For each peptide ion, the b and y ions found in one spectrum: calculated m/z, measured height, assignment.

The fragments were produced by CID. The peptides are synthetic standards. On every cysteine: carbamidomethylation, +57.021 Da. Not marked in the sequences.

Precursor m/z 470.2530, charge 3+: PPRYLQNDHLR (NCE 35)
[175.119,9] = y1
[176.111,2] = b3++
[195.113,1] = b2
[213.135,5] = y3++
[257.642,2] = b4++
[270.648,6] = y4++
[288.203,10] = y2
[314.184,4] = b5++
[327.670,5] = y5++
[351.214,3] = b3
[378.214,21] = b6++
[425.262,46] = y3
[435.235,11] = b7++
[448.241,13] = y7++
[492.749,46] = b8++
[514.277,1] = b4
[540.289,12] = y4
[561.278,11] = b9++
[607.823,4] = y9++
[617.820,13] = b10++
[627.361,9] = b5
[654.332,31] = y5
[656.349,100] = y10++
[755.420,7] = b6
[782.390,3] = y6
[895.474,1] = y7
[984.490,4] = b8
[1121.549,1] = b9

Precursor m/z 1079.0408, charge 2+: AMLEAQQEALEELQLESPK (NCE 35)
[316.169,1] = b3
[331.198,36] = y3
[445.212,9] = b4
[460.240,16] = y4
[516.249,11] = b5
[573.324,44] = y5
[593.322,1] = y10++
[644.307,14] = b6
[693.362,1] = y12++
[701.383,59] = y6
[757.391,2] = y13++
[772.366,22] = b7
[814.467,52] = y7
[821.420,2] = y14++
[856.939,3] = y15++
[901.408,39] = b8
[921.460,6] = y16++
[943.509,96] = y8
[972.445,48] = b9
[978.002,23] = y17++
[1043.522,3] = y18++
[1072.552,20] = y9
[1085.530,9] = b10
[1185.636,88] = y10
[1214.572,45] = b11
[1256.673,100] = y11
[1343.615,34] = b12
[1385.716,74] = y12
[1456.699,39] = b13
[1513.774,52] = y13
[1584.757,29] = b14
[1641.833,22] = y14
[1697.841,18] = b15
[1712.870,22] = y15
[1826.884,51] = b16
[1841.913,2] = y16
[1913.916,15] = b17
[1954.997,1] = y17

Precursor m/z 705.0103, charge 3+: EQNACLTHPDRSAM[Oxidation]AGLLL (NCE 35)
[245.186,12] = y2
[258.108,3] = b2
[358.270,6] = y3
[372.151,3] = b3
[415.292,3] = y4
[443.188,4] = b4
[474.271,3] = y9++
[486.329,4] = y5
[526.235,5] = b9++
[531.784,7] = y10++
[580.311,22] = y11++
[603.219,18] = b5
[633.364,11] = y6
[648.840,21] = y12++
[661.799,27] = b11++
[699.364,1] = y13++
[716.303,3] = b6
[755.906,7] = y14++
[791.433,2] = y8
[814.351,6] = b14++
[817.351,3] = b7
[835.921,30] = y15++
[849.870,5] = b15++
[871.440,17] = y16++
[878.380,17] = b16++
[928.461,48] = y17++
[934.923,100] = b17++
[947.534,5] = y9
[954.410,6] = b8
[991.465,59] = b18++
[992.491,20] = y18++
[1051.463,1] = b9
[1062.561,2] = y10
[1159.614,2] = y11
[1166.490,2] = b10
[1296.673,1] = y12
[1322.591,1] = b11

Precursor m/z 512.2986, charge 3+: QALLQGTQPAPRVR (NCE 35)
[175.119,1] = y1
[200.103,3] = b2
[264.174,1] = y4++
[274.187,1] = y2
[313.187,5] = b3
[348.219,12] = y6++
[412.248,7] = y7++
[426.271,5] = b4
[430.288,1] = y3
[462.772,6] = y8++
[491.283,100] = y9++
[527.341,1] = y4
[554.330,3] = b5
[555.312,54] = y10++
[598.378,1] = y5
[611.351,1] = b6
[611.854,15] = y11++
[631.354,1] = b12++
[668.396,40] = y12++
[695.431,3] = y6
[703.915,3] = y13++
[823.490,1] = y7
[840.457,1] = b8
[924.537,1] = y8
[937.510,1] = b9
[1008.547,1] = b10

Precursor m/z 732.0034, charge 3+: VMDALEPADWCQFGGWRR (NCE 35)
[231.116,3] = b2
[259.153,1] = y3++
[287.664,1] = y4++
[316.175,1] = y5++
[331.220,1] = y2
[346.143,5] = b3
[417.180,5] = b4
[517.299,1] = y3
[530.264,6] = b5
[574.321,3] = y4
[626.793,11] = y9++
[631.342,7] = y5
[659.307,15] = b6
[684.307,3] = y10++
[756.360,1] = b7
[768.352,59] = y12++
[778.411,5] = y6
[827.397,2] = b8
[832.873,48] = y13++
[889.415,36] = y14++
[906.469,2] = y7
[924.934,7] = y15++
[942.424,1] = b9
[982.447,100] = y16++
[1010.446,2] = b17++
[1066.500,1] = y8
[1252.579,5] = y9
[1288.534,1] = b11

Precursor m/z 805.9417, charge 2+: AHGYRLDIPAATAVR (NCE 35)
[266.125,2] = b3
[274.187,1] = y2
[343.203,1] = y7++
[345.224,1] = y3
[407.204,1] = b7++
[429.188,4] = b4
[446.272,2] = y4
[463.746,1] = b8++
[512.272,3] = b9++
[517.309,4] = y5
[547.791,8] = b10++
[583.309,11] = b11++
[585.289,13] = b5
[588.346,4] = y6
[591.851,3] = y11++
[633.833,8] = b12++
[669.352,10] = b13++
[673.383,4] = y12++
[685.399,52] = y7
[698.373,5] = b6
[701.894,15] = y13++
[718.886,5] = b14++
[770.423,8] = y14++
[798.483,90] = y8
[813.400,100] = b7
[913.510,18] = y9
[926.484,29] = b8
[1023.537,1] = b9
[1026.594,20] = y10
[1094.574,7] = b10
[1165.611,11] = b11
[1182.695,1] = y11
[1266.659,3] = b12
[1337.696,7] = b13
[1345.759,1] = y12
[1402.780,1] = y13
[1436.765,22] = b14